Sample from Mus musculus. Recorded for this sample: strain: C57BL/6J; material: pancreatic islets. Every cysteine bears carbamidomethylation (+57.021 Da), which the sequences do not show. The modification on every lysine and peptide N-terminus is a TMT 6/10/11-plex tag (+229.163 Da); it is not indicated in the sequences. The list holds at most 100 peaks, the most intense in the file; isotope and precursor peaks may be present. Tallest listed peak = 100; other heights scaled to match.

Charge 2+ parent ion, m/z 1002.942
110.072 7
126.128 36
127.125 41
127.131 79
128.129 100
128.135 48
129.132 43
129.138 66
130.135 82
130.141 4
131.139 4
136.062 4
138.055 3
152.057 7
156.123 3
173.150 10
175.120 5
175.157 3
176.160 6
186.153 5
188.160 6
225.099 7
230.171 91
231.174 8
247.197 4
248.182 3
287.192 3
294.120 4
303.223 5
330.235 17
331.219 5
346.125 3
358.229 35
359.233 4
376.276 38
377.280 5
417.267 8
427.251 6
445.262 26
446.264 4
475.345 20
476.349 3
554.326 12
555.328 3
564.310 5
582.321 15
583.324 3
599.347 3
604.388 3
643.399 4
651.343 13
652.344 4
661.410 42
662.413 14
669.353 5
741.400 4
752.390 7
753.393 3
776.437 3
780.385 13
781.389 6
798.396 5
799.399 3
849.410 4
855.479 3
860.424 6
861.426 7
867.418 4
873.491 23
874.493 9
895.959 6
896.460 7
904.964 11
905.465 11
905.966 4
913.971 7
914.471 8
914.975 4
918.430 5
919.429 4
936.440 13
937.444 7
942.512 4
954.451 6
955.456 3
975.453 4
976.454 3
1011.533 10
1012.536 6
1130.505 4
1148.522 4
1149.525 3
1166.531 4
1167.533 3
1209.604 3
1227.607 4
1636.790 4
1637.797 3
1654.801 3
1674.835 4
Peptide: QSHSES[+79.9663]S[+79.9663]PDGEVK (confidence 0.90); else QSHS[+79.9663]ESS[+79.9663]PDGEVK (confidence 0.10)
These differ only in where the modification sits.
PTMs: phosphorylation on S6 and phosphorylation on S7; Elemental formula: C71[13C]8H129N19[15N]2O35P2; Share of listed intensity explained: 78%; From protein: Serine/arginine repetitive matrix protein 2 (Srrm2, Q8BTI8); Precursor neutral mass: 2003.869 Da
Fragment ions (best match): {"110.072": "Imm-H", "126.128": "reporter", "127.125": "reporter", "127.131": "reporter", "128.129": "reporter", "128.135": "reporter", "129.132": "reporter", "129.138": "reporter", "130.135": "reporter", "130.141": "reporter", "131.139": "reporter", "225.099": "internal SH", "230.171": "intact tag", "231.174": "intact tag isotope", "330.235": "a1", "358.229": "b1", "359.233": "b1 isotope", "376.276": "y1", "377.280": "y1 isotope", "417.267": "a2", "427.251": "b2-H2O", "445.262": "b2", "446.264": "b2 isotope", "475.345": "y2", "476.349": "y2 isotope", "554.326": "a3", "555.328": "a3 isotope", "564.310": "b3-H2O", "582.321": "b3", "583.324": "b3 isotope", "604.388": "y3", "643.399": "y4-H2O", "651.343": "b4-H2O", "652.344": "b4-H2O isotope", "661.410": "y4", "662.413": "y4 isotope", "669.353": "b4", "776.437": "y5", "780.385": "b5-H2O", "781.389": "b5-H2O isotope", "798.396": "b5", "799.399": "b5 isotope", "855.479": "y6-H2O", "867.418": "b6-H3PO4", "873.491": "y6", "874.493": "y6 isotope", "942.512": "y7-H3PO4"}